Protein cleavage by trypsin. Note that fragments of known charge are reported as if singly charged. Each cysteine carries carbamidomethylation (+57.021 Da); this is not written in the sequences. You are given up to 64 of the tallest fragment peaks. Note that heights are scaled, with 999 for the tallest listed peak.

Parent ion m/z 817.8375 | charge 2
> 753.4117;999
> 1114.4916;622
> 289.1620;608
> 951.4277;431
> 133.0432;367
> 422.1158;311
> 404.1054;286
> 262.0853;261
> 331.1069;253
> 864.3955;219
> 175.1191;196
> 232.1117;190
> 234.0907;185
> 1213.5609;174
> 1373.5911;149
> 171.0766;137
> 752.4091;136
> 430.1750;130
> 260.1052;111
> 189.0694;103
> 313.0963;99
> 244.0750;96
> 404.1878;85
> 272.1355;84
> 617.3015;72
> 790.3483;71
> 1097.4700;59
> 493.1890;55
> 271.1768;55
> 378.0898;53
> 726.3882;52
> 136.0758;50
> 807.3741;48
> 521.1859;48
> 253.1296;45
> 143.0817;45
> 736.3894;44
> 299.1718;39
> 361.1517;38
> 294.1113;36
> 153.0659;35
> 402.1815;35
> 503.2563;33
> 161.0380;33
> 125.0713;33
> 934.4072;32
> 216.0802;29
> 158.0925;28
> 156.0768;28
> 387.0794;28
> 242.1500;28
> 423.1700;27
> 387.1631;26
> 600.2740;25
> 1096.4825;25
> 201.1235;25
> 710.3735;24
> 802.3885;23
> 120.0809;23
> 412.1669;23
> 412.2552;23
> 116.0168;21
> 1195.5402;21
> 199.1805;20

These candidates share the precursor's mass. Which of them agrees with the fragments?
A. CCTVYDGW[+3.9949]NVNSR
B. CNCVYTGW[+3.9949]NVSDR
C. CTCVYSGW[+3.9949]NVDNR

Which one? C, CTCVYSGW[+3.9949]NVDNR.

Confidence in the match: probable, 90%
Ions assigned: 133.0432 is a1; 136.0758 is imm. Y; 158.0925 is y1-NH3; 175.1191 is y1; 232.1117 is internal CV-CO; 234.0907 is a2; 244.0750 is b2-H2O; 260.1052 is internal CV; 262.0853 is b2; 272.1355 is y2-NH3; 289.1620 is y2; 361.1517 is internal TCV; 387.1631 is y3-NH3; 404.1054 is b3-H2O; 404.1878 is y3; 422.1158 is b3; 423.1700 is internal CVY; 493.1890 is a4; 503.2563 is y4; 521.1859 is b4; 600.2740 is y5-NH3; 617.3015 is y5; 790.3483 is y6-NH3; 807.3741 is y6; 864.3955 is y7; 934.4072 is y8-NH3; 951.4277 is y8; 1096.4825 is y9-H2O; 1097.4700 is y9-NH3; 1114.4916 is y9; 1195.5402 is y10-H2O; 1213.5609 is y10; 1373.5911 is y11